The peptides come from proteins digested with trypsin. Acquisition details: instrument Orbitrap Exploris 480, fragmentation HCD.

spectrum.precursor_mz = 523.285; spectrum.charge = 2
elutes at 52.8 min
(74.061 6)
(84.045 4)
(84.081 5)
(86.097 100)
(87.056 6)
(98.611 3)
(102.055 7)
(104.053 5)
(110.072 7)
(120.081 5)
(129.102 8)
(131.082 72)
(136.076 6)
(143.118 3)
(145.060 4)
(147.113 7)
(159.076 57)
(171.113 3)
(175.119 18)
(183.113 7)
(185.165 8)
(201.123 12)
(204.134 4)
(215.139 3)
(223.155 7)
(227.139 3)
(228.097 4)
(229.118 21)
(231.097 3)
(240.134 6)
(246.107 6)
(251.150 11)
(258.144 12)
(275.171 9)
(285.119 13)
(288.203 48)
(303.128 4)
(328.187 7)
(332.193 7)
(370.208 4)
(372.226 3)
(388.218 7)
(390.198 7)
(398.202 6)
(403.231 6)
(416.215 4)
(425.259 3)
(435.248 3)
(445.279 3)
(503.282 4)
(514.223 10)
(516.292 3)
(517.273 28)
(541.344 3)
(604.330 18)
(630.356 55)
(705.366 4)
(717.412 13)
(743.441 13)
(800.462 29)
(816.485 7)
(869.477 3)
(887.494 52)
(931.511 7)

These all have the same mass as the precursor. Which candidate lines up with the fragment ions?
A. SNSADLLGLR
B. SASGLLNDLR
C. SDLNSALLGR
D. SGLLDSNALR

(B)
Matching the b and y ions to the spectrum gives 2 for A, 13 for B, 1 for C and 4 for D.

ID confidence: 0.99
What each peak is: [(175.119, "y1"), (288.203, "y2"), (403.231, "y3"), (517.273, "y4"), (630.356, "y5"), (743.441, "y6"), (372.226, "y6^2"), (800.462, "y7"), (887.494, "y8"), (159.076, "b2"), (246.107, "b3"), (303.128, "b4"), (416.215, "b5"), (869.477, "y8-H2O"), (435.248, "y8-H2O^2"), (228.097, "b3-H2O"), (285.119, "b4-H2O"), (398.202, "b5-H2O"), (131.082, "a2"), (388.218, "a5"), (143.118, "internal GL-CO"), (145.060, "internal SG"), (171.113, "internal GL"), (240.134, "internal SGL-H2O"), (258.144, "internal SGL"), (86.097, "imm. L/I"), (87.056, "imm. N")]
Looks chimeric with: LDVITLDAGK, charge 2, m/z 522.80; its peaks: y1 147.113, y2 204.134, b2 229.118, y3 275.171, b3 328.187, y4 390.198, y5 503.282, y6 604.330, y7 717.412, y8 816.485, y9 931.511